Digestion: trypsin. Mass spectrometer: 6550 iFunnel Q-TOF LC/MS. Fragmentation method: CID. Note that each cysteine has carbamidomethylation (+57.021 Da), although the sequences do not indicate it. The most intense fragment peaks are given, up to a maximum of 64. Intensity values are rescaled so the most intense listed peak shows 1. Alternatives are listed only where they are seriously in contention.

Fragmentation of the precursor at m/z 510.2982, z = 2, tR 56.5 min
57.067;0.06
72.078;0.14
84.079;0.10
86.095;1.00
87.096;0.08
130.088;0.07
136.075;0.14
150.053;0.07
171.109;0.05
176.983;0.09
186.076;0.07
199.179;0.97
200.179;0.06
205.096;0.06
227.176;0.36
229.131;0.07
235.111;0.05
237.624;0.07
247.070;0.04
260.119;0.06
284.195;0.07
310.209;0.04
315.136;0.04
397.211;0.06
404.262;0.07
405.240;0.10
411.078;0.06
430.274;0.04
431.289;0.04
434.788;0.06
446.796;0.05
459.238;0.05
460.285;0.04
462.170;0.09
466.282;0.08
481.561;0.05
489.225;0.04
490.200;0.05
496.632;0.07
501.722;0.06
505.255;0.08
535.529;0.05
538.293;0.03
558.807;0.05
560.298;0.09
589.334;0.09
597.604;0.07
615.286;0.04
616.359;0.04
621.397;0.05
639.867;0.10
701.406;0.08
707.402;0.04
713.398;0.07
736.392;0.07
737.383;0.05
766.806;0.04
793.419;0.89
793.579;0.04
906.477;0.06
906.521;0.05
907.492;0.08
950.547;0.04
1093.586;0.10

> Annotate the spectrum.
460.285 [y4]; 589.334 [y5]; 736.392 [y6]; 793.419 [y7]; 397.211 [y7^2]; 906.521 [y8]; 227.176 [b2]; 284.195 [b3]; 560.298 [b5]; 199.179 [a2]; 205.096 [internal GF]; 86.095 [L/I immonium]

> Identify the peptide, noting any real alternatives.
IIGFETAIR
Match probability: 98%

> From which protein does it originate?
Pre-mRNA-processing factor 39 (L484_015868, W9QWZ5, Morus notabilis), residues 525 to 533.